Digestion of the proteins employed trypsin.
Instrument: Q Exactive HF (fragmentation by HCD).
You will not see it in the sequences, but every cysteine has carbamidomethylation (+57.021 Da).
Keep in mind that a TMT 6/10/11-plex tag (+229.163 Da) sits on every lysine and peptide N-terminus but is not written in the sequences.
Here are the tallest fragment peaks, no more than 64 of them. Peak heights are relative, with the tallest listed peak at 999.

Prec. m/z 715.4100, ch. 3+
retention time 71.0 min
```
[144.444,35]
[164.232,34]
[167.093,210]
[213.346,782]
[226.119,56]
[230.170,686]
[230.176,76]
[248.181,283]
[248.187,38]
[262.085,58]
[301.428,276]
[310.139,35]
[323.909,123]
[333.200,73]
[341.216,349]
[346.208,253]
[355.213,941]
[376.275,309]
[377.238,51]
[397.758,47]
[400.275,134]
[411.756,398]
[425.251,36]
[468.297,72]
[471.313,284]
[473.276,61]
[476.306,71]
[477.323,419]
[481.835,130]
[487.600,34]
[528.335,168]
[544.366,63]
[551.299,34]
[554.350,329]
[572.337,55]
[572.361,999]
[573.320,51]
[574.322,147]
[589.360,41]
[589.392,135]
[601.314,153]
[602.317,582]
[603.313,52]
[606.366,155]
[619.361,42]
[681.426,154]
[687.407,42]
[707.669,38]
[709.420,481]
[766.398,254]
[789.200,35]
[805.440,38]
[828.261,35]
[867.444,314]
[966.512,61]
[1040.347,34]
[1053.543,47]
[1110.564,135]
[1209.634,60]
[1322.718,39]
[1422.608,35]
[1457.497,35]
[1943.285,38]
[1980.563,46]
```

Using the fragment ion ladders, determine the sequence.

The 3+ precursor ion, m/z 715.4100, has neutral mass 2143.208 Da.

With water plus a proton (19.018) as the starting point, the y ladder from the C-terminus reads:
y1 376.275: +357.257 = K(+229.16)
y2 477.323: +101.048 = T
y3 606.366: +129.043 = E
y4 766.398: +160.032 = C(+57.02)
y5 867.444: +101.046 = T
y6 966.512: +99.068 = V
y7 1053.543: +87.031 = S
y8 1110.564: +57.021 = G
y9 1209.634: +99.070 = V
y10 1322.718: +113.084 = L/I
From the final y ion to the full peptide (MH+): 821.50 = an unread stretch

b series | from N-terminus | start H+ (1.007):
b2 400.275: +399.268 = possibly A + V, or G + L/I, after taking off the terminal +229.16 (order not shown)
b3 471.313: +71.038 = A
b4 572.361: +101.048 = T
b5 709.420: +137.059 = H

Between the cleavages of b 709.420 and y 1322.718, by the precursor mass: 113.08 = L/I

Combined: [399.268]ATHLLVGSVTCETK. These steps give only the mass of each gap. Leu and Ile weigh the same, so both are written L.

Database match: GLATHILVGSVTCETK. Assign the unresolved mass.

[+229.1629]-GL weighs 399.268, for the gap of 399.268.
The whole peptide comes to 2143.208 Da, against 2143.208 measured.

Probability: 99%
Fragment matches:
tag ion: 230.170
int. TC: 262.085
b5-H2O++: 346.208
b5++: 355.213
y1: 376.275
b2: 400.275
b6++: 411.756
b7++: 468.297
b3: 471.313
y2: 477.323
a4: 544.366
b4-H2O: 554.350
b4: 572.361
y3: 606.366
a5: 681.426
b5: 709.420
y4: 766.398
y5: 867.444
y6: 966.512
y7: 1053.543
y8: 1110.564
y9: 1209.634
y10: 1322.718